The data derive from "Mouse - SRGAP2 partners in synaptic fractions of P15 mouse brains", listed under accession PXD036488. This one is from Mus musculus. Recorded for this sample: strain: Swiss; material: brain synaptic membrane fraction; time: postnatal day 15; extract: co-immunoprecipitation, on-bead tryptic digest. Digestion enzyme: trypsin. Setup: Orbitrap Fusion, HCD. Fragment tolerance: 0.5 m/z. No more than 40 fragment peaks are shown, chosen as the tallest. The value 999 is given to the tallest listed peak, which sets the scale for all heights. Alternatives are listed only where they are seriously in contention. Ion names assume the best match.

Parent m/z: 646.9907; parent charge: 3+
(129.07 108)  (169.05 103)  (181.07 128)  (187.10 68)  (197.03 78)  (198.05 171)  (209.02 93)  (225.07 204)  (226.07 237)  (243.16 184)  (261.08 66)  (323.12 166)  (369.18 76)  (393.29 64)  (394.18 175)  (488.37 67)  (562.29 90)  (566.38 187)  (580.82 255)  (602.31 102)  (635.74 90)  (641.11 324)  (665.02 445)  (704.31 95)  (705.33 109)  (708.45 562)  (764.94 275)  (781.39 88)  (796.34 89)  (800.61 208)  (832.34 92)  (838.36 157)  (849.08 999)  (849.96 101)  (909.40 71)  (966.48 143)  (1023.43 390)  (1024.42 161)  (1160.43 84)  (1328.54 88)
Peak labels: 225.07 b2-H2O, 226.07 b2-NH3, 243.16 b2, 323.12 b3-NH3, 393.29 b4-H2O, 394.18 b4-NH3, 566.38 y17^3+ or y4-NH3, 580.82 y11^2+, 641.11 p-H2O^3+, 665.02 y13^2+, 708.45 b7 or y14^2+, 764.94 y15^2+, 781.39 y6, 800.61 y16^2+ or b17-H2O^2+, 838.36 y7, 849.08 y17^2+, 909.40 y8, 966.48 y9, 1023.43 y10, 1024.42 y10 13C, 1160.43 y11, 1328.54 y13
Top candidate: QNPALSPAHGGAGPTFNFR
Posterior probability: 0.99
PTMs: none; Elemental formula: C86H127N27O25; Intensity explained: 76%; Backbone bonds with an ion: 9 of 18; Organism: Mus musculus